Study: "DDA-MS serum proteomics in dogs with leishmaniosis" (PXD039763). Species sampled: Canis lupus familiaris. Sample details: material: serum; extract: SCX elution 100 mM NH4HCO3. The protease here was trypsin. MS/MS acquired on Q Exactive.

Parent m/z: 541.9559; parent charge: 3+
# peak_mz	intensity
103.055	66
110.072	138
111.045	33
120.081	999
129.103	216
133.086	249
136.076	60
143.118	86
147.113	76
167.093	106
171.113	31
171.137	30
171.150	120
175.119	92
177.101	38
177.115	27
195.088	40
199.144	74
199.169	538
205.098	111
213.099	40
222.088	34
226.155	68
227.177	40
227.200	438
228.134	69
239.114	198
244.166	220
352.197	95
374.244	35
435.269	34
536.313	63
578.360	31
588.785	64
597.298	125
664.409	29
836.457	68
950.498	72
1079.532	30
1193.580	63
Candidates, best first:
#1 FGLLNENGDKTFLR - 0.99
Theoretical neutral mass: 1622.8417 Da; Precursor error: +2.6 ppm; Measured neutral mass: 1622.846 Da; Order not fixed by the main ion series: F1-G2, G8-D9, F12-L13
Fragment matches:
120.081,immonium F
175.119,y1
177.101,a2
205.098,b2
435.269,y3
536.313,y4
588.785,y10-NH3²⁺
597.298,y10²⁺
664.409,y5
836.457,y7
950.498,y8
1079.532,y9
1193.580,y10